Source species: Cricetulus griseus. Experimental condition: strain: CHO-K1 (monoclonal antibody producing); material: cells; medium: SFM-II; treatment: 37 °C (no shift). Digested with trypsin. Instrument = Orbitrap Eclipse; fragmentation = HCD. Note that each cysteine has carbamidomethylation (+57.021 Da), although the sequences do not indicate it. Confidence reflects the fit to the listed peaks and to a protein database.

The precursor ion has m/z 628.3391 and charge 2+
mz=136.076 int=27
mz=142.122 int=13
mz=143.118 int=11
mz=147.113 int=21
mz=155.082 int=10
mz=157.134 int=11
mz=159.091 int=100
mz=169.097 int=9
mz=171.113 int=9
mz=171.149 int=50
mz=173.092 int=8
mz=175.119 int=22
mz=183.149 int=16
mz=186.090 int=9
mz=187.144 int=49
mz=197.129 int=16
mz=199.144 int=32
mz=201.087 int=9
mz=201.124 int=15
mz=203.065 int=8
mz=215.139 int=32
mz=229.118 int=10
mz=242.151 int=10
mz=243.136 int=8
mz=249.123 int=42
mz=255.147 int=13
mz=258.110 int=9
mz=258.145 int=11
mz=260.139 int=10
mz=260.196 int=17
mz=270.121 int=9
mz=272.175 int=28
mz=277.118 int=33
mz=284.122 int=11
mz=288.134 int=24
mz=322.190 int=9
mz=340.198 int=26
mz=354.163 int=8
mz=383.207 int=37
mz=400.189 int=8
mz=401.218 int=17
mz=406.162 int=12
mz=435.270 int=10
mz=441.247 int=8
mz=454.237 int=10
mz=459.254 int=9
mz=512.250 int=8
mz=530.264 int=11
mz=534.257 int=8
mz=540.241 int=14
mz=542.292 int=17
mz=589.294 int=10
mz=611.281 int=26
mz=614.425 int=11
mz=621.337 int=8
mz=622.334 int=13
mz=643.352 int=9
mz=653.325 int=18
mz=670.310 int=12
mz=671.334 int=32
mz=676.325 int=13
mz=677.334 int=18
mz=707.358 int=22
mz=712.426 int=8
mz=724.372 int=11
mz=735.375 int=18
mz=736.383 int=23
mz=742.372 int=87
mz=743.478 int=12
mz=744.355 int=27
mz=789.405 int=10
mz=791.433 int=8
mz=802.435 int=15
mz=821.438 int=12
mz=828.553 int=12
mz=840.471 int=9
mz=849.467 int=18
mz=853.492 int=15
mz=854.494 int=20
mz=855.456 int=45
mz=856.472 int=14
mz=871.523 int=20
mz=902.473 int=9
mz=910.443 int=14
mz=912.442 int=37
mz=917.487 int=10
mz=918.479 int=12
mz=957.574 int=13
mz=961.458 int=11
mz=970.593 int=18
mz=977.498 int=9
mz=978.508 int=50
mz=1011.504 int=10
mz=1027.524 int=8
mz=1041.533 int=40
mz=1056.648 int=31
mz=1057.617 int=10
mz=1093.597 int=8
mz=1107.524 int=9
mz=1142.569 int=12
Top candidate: ITWLAETTHAL, 99%
Modified residues: none
Formula: C58H90N14O17
Calculated mass: 1254.6608 Da
Error: +2.2 ppm
Matched intensity: 29%
Bonds covered: 7 of 10
Precursor neutral mass: 1254.664 Da
Cleavage: one end was not made by the enzyme
Residues the ladder does not order: I1-T2, H9-L11
Assigned peaks: 159.091 -> imm(W), 187.144 -> a2, 197.129 -> b2-18, 215.139 -> b2, 340.198 -> y3, 383.207 -> b3-18, 401.218 -> b3, 441.247 -> y4, 542.292 -> y5, 653.325 -> y6-18, 671.334 -> y6, 742.372 -> y7, 855.456 -> y8, 1041.533 -> y9